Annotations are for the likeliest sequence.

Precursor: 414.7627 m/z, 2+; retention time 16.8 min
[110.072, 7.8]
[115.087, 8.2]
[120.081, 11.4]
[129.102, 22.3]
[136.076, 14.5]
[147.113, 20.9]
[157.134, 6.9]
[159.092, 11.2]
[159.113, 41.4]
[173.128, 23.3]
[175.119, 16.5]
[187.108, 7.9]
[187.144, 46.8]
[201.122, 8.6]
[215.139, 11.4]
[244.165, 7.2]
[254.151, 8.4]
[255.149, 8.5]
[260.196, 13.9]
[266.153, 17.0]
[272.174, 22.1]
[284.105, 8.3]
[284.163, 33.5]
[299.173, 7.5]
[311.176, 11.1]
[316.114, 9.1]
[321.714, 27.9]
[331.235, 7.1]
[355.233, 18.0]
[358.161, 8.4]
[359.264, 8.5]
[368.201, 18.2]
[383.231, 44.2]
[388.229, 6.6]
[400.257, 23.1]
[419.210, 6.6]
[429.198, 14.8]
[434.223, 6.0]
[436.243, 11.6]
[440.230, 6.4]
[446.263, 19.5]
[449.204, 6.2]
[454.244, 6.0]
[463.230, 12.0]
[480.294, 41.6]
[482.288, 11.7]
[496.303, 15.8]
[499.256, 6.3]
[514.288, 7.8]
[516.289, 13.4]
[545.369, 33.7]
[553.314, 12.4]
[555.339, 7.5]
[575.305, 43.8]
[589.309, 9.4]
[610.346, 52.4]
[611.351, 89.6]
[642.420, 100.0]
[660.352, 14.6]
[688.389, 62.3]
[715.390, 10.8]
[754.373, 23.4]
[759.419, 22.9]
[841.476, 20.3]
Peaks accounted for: 129.10 (y1-H2O) | 147.11 (y1) | 159.11 (a2) | 187.11 (b2) | 260.20 (y2) | 266.15 (b3-H2O) | 284.16 (b3) | 321.71 (y6 2+) | 359.26 (y3) | 383.23 (internal VPSV) | 545.37 (y5) | 642.42 (y6)
Proposed sequence: SVPSVVIK
ID confidence: high
Competing matches: nothing close
Precursor mass error: -1.0 ppm
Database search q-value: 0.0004
Source protein: Ferredoxin-thioredoxin reductase catalytic chain, chloroplastic (PPAR00522_LOCUS15779, A0A7S0YQ62)
Location: 77-84
Precursor neutral mass: 827.511 Da

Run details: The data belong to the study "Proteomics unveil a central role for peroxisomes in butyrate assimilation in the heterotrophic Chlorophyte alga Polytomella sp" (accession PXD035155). Taxon: Polytomella sp. SAG 198.80. The study asks which metabolic pathways let the non-photosynthetic green alga Polytomella sp. assimilate butyrate, a volatile fatty acid found in dark fermentation effluents. Cells were grown on acetate or butyrate at 1 gC/L, sampled in exponential phase and compared by label-free quantitative proteomics, with three biological replicates per carbon source. Experimental condition: strain: SAG 198.80; material: cells; medium: HBP medium with butyrate (1 gC/L); time: exponential growth phase. Protease for the digest: trypsin. Instrument for these spectra: Q Exactive HF.